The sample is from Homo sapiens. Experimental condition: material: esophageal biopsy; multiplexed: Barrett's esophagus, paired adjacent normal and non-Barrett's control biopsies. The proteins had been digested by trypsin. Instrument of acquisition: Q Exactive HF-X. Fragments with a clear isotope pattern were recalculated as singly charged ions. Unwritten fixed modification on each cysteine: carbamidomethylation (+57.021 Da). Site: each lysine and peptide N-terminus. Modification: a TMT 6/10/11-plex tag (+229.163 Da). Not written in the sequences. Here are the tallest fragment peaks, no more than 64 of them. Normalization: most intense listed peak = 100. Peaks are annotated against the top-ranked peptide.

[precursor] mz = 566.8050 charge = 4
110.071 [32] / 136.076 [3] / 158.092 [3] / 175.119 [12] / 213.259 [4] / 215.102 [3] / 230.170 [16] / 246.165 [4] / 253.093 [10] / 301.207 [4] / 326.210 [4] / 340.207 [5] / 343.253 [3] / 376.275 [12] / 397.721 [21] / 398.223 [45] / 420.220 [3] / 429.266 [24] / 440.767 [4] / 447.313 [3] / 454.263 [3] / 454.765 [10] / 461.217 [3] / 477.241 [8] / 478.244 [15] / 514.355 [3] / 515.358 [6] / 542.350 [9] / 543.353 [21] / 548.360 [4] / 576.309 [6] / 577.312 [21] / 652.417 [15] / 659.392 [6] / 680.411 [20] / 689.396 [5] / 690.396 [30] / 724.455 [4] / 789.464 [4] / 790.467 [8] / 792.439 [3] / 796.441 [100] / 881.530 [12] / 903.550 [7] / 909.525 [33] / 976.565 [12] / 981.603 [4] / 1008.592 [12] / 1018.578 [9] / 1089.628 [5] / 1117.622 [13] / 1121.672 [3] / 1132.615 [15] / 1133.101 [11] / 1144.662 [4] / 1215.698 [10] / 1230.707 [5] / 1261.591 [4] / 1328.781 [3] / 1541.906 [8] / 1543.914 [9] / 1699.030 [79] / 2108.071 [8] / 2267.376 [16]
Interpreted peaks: 175.119 = y1 | 1261.591 = b8 | 158.092 = y1-NH3 | 230.170 = tag ion
Leading candidate: RIEEMEDELQKTER (prob. 60%); something unlisted (prob. 40%)
Measured neutral mass: 2263.191 Da